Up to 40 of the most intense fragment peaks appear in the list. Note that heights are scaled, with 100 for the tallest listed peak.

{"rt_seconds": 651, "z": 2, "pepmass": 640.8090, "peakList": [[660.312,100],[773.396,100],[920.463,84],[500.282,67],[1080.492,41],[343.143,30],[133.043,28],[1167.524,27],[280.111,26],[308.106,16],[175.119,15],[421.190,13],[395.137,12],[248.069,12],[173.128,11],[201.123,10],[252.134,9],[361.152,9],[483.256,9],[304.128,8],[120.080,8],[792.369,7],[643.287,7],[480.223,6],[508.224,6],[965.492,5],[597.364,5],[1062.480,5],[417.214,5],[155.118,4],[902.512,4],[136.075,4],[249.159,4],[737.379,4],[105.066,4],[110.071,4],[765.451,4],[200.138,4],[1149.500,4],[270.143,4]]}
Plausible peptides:
1) LSC[Carbamidomethyl]FLC[Carbamidomethyl]PVER, confident, 99%
Modified residues: carbamidomethylation on C3 and carbamidomethylation on C6
Molecular formula: C55H89N15O16S2
Calculated mass: 1279.6053 Da
Precursor error: -1.5 ppm
Intensity explained: 88%
Bonds covered: 7 of 9
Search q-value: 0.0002
Measured neutral mass: 1279.603 Da
What each peak is: {"120.080": "imm. F", "133.043": "imm. C(cam)", "173.128": "a2+", "175.119": "y1+", "201.123": "b2+", "248.069": "internal-SC[Carbamidomethyl]", "280.111": "internal-C[Carbamidomethyl]F-CO", "308.106": "internal-C[Carbamidomethyl]F", "343.143": "b3-H2O+", "361.152": "b3+", "395.137": "internal-SC[Carbamidomethyl]F", "421.190": "internal-C[Carbamidomethyl]FL", "480.223": "a4+", "483.256": "y4-NH3+", "500.282": "y4+", "508.224": "b4+", "643.287": "y5-NH3+", "660.312": "y5+", "773.396": "y6+", "920.463": "y7+", "1062.480": "y8-H2O+", "1080.492": "y8+", "1167.524": "y9+"}

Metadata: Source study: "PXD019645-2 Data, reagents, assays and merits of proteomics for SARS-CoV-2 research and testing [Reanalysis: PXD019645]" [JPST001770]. The proteins were cleaved with trypsin. The instrument was Orbitrap Fusion Lumos.